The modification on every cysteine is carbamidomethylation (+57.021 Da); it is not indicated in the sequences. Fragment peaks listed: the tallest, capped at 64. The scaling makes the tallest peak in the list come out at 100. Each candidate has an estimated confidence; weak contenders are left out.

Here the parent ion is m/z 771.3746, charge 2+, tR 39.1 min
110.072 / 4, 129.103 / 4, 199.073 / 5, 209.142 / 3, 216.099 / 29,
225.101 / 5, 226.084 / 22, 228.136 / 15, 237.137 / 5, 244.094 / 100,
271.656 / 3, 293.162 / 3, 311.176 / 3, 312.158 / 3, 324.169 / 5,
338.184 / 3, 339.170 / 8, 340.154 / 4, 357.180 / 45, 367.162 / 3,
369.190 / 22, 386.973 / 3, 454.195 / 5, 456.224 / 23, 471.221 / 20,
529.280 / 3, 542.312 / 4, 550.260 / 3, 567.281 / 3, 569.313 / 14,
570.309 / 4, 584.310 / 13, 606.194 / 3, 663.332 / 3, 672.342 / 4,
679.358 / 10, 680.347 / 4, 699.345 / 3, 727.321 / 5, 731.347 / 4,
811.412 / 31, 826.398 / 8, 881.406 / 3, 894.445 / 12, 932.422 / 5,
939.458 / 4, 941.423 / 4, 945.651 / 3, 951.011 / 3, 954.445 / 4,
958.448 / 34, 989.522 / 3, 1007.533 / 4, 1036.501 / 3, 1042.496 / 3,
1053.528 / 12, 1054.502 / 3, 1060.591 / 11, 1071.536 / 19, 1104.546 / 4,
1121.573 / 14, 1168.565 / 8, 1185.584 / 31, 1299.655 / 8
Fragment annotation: 369.19 is y3; 456.22 is y4; 569.31 is y5; 811.41 is y7; 958.45 is y8; 1071.54 is y9; 1185.58 is y10; 244.09 is b2; 357.18 is b3; 471.22 is b4; 584.31 is b5; 731.35 is b6; 679.36 is y6-18; 680.35 is y6-17; 894.45 is y8-64; 941.42 is y8-17; 1007.53 is y9-64; 1053.53 is y9-18; 1054.50 is y9-17; 1121.57 is y10-64; 226.08 is b2-18; 339.17 is b3-18; 340.15 is b3-17; 454.20 is b4-17; 567.28 is b5-17; 216.10 is a2; 209.14 is internal-HV-28; 225.10 is internal-SH; 228.14 is internal-IN; 237.14 is internal-HV; 324.17 is internal-SHV; 338.18 is internal-LSH; 110.07 is Imm-H
Proposed peptides:
#1 NEINIM[Oxidation]NQLSHVN, 0.99
PTMs: oxidation on M6; Calculated mass: 1540.7304 Da; Error: +2.8 ppm; Matched intensity: 80%; Source protein: Myosin light chain kinase 3 (MYLK3, Q32MK0); Location: 559-571; Taxon: Homo sapiens; Stretches of unproven order: N1-E2, N7-Q8, H11-N13

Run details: Source species: Homo sapiens. How were the ions fragmented? By HCD.